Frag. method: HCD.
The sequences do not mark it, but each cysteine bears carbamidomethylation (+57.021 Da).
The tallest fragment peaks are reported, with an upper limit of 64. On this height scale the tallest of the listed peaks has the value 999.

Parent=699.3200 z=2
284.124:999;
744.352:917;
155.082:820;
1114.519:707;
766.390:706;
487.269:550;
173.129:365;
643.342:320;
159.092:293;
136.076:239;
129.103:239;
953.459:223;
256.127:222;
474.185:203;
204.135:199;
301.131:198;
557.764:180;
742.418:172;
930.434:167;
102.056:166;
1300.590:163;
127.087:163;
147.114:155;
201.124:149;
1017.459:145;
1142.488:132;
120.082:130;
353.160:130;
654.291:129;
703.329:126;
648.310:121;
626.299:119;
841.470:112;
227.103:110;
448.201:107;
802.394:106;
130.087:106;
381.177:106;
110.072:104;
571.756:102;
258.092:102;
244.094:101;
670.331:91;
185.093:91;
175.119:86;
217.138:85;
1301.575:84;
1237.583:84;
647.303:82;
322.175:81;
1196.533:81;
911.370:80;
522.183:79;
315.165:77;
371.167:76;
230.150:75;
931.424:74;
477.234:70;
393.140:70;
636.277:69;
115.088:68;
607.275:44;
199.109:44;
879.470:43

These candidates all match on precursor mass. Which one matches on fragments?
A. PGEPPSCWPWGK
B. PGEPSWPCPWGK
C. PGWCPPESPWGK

Pick B, PGEPSWPCPWGK. Matched b and y ions by option: 11 for A, 15 for B and 7 for C.

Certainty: confident, 99%
Fragment annotation:
y1 147.11
y2 204.14
y4 487.27
y5 647.30
y6 744.35
y7 930.43
y8 1017.46
y9 1114.52
y9^2+ 557.76
y11 1300.59
b2 155.08
b3 284.12
b4 381.18
b6 654.29
b8 911.37
y1-H2O 129.10
y1-NH3 130.09
b6-H2O 636.28
a2 127.09
a3 256.13
a6 626.30
internal-PS 185.09
internal-EP-CO 199.11
internal-EP 227.10
internal-PC 258.09
immonium E 102.06
immonium W 159.09